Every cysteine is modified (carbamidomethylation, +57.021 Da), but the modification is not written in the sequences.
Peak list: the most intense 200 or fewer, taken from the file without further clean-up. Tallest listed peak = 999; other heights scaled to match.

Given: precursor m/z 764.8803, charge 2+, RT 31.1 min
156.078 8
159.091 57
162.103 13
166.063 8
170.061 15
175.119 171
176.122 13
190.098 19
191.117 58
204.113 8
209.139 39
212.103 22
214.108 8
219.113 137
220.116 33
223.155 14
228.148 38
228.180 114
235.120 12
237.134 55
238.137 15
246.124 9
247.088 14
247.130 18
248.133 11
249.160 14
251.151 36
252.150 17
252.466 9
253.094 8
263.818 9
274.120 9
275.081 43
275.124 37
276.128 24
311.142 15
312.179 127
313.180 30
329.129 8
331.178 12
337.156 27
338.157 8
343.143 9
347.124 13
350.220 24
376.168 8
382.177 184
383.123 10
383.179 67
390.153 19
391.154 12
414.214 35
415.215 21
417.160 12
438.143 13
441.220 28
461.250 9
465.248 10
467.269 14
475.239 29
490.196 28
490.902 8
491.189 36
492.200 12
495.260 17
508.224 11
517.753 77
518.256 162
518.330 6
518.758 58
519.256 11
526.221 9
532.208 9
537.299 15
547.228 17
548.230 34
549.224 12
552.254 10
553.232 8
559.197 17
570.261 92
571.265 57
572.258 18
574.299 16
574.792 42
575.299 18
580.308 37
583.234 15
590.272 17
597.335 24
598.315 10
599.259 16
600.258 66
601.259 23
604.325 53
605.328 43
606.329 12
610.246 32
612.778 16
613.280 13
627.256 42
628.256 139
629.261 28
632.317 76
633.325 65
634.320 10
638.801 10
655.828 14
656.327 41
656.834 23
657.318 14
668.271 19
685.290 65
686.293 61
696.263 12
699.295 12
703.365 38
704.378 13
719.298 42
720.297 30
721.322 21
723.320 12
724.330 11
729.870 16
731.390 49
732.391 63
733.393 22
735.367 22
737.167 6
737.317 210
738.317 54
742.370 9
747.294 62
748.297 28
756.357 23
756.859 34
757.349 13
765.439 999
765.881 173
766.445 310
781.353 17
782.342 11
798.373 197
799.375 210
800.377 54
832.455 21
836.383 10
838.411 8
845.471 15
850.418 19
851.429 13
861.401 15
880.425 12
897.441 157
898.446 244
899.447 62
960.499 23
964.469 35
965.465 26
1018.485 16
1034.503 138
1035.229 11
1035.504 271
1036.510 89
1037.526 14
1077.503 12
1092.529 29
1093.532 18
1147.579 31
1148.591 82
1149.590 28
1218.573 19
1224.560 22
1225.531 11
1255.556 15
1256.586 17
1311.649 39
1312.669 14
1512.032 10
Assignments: y1 175.119, y2 312.179, y3 441.220, y4 570.261, y5 685.290, y6 798.373, y7 897.441, y8 1034.503, y8^2 517.753, y9 1147.579, y9^2 574.299, y10^2 655.828, b2 219.113, b3 382.177, b4 495.260, b5 632.317, b6 731.390, y4-H2O 552.254, y4-NH3 553.232, y6-NH3 781.353, a2 191.117, a5 604.325, internal LHV 350.220, internal YLH 414.214, internal HVLD 465.248, y1+i 176.122, b2+i 220.116, y2+i 313.180, b3+i 383.179, y4+i 571.265, a5+i 605.328, a5+2i 606.329, b5+i 633.325
Possible identities:
- AFYLHVLDEEHR (0.99)
Modified residues: none
Precursor error: -0.6 ppm
Bonds covered: 10 of 11
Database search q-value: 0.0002
From protein: Catalase (CAT, F7D854)
Location: 481-492
Residues the ladder does not order: A1-F2

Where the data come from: The sample comes from Equus caballus. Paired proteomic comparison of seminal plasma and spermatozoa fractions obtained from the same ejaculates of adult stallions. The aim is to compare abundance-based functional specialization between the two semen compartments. Digestion enzyme: trypsin. The peptide ions were fragmented by HCD; the mass spectrometer was Q Exactive HF.